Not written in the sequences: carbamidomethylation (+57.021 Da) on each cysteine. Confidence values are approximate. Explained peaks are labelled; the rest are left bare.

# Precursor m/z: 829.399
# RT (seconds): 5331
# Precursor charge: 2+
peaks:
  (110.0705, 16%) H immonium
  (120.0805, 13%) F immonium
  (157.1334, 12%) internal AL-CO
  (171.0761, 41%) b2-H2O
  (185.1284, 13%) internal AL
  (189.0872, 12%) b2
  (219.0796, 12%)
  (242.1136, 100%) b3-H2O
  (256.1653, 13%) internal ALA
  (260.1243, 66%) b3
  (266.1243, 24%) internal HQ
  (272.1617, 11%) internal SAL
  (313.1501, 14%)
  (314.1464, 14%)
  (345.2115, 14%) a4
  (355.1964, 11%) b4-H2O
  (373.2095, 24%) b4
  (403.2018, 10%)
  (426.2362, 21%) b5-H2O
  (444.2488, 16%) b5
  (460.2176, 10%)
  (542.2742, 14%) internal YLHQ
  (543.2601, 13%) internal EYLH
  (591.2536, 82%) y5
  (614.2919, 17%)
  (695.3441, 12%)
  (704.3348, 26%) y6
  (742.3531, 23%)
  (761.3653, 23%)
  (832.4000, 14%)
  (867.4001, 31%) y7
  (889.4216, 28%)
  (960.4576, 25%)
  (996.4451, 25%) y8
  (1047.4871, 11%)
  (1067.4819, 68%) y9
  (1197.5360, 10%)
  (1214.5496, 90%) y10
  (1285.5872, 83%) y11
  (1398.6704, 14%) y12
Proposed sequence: TSALAFAEYLHQSGY
Confidence in the match: 0.99
Elemental formula: C76H108N18O24 | Calculated mass: 1656.7784 Da | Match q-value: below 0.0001 | From protein: Profilin (PRF, A0A125YS70) | Location: 151-165 | Precursor neutral mass: 1656.783 Da | Stretches of unproven order: T1-S2, H11-Y15

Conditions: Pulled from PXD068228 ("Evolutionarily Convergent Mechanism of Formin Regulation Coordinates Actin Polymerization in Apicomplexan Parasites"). Sample source (organism): Toxoplasma gondii ME49. Experimental condition: strain: ME49; extract: in-gel tryptic digest. The proteins were cleaved with trypsin. The instrument in this experiment was Orbitrap Eclipse.